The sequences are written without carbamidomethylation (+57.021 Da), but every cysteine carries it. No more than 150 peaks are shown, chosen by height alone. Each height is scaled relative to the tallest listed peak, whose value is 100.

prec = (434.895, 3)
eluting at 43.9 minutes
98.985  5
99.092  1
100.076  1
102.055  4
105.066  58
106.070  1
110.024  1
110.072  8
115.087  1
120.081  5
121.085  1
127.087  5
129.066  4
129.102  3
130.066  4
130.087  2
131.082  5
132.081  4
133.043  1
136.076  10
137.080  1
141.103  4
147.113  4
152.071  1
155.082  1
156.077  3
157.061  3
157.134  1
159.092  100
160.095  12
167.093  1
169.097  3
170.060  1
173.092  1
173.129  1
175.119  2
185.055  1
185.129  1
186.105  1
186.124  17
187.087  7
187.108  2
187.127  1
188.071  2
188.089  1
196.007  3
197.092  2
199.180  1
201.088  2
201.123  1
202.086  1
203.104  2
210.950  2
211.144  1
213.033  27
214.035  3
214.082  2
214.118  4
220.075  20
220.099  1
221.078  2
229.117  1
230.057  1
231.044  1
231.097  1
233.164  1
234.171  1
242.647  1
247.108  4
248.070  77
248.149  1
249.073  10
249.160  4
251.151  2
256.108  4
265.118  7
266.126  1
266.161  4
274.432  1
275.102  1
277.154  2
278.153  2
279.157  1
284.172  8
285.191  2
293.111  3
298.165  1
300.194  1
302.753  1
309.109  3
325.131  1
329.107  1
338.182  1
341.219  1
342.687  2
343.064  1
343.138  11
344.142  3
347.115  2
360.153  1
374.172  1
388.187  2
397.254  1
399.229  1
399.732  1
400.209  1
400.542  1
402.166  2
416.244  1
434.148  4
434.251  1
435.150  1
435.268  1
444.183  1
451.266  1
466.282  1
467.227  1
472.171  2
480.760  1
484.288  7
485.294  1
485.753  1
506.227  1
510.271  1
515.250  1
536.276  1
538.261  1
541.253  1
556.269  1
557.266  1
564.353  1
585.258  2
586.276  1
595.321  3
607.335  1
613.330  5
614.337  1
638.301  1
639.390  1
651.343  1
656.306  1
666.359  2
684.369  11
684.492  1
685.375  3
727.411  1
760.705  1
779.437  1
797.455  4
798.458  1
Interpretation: NVEYLAESIHK
Est. probability: 99%
Calculated monoisotopic mass: 1301.6616 Da | Backbone bonds with an ion: 9 of 10 | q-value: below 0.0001 | Order taken from the database: N1-V2
Peak assignments: 147.113 (y1), 284.172 (y2), 397.254 (y3), 484.288 (y4), 242.647 (y4(2+)), 613.330 (y5), 684.369 (y6), 342.687 (y6(2+)), 797.455 (y7), 399.229 (y7(2+)), 480.760 (y8(2+)), 214.118 (b2), 506.227 (b4), 129.102 (y1-18), 130.087 (y1-17), 266.161 (y2-18), 466.282 (y4-18), 595.321 (y5-18), 298.165 (y5-18(2+)), 666.359 (y6-18), 779.437 (y7-18), 536.276 (y9-18(2+)), 197.092 (b2-17), 186.124 (a2), 102.055 (Imm-E), 110.072 (Imm-H), 136.076 (Imm-Y), 137.080 (Imm-Y iso1), 187.127 (a2 iso1), 399.732 (y7(2+) iso1), 485.294 (y4 iso1), 614.337 (y5 iso1), 685.375 (y6 iso1), 798.458 (y7 iso1)

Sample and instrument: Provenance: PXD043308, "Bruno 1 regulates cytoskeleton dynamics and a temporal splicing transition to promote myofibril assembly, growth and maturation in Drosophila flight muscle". Taxon: Drosophila melanogaster. Experimental condition: material: flight muscle. Digest: trypsin. Fragmentation was carried out by HCD, with Q Exactive HF as the instrument.